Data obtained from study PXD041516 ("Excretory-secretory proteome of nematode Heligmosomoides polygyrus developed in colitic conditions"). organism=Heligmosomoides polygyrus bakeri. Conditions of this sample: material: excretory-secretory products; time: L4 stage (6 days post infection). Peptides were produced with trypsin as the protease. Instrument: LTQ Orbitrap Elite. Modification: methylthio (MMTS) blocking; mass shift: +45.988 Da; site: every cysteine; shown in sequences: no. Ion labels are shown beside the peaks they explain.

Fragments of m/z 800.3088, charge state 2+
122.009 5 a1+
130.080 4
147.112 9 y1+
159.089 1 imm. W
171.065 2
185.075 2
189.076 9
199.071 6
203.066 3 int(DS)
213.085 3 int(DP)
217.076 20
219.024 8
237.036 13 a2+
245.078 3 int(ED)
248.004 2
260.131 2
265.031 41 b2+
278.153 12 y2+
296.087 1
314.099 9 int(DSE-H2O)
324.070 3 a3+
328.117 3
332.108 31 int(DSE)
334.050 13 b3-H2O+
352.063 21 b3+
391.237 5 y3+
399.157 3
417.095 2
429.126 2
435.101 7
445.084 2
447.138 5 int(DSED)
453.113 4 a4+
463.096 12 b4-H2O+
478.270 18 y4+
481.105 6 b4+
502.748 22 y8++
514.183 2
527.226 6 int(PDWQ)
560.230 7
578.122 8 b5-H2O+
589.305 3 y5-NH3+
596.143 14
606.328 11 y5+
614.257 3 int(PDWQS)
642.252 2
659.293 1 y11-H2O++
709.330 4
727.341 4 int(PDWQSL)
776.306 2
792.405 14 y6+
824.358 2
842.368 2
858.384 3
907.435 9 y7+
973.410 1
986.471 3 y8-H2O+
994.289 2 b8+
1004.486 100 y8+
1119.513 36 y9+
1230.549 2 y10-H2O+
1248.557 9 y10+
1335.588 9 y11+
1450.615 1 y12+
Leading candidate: CDSEDPDWQSLMK (0.99)
Modifications: only the fixed ones
Molecular formula: C65H98N16O25S3
Calculated mass: 1598.6051 Da
Mass error: -1.3 ppm
Bond coverage: 12 of 12
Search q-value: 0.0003
Protein match: ShKT domain-containing protein (HPBE_LOCUS17348, A0A183G6L3)
Position in protein: 61-73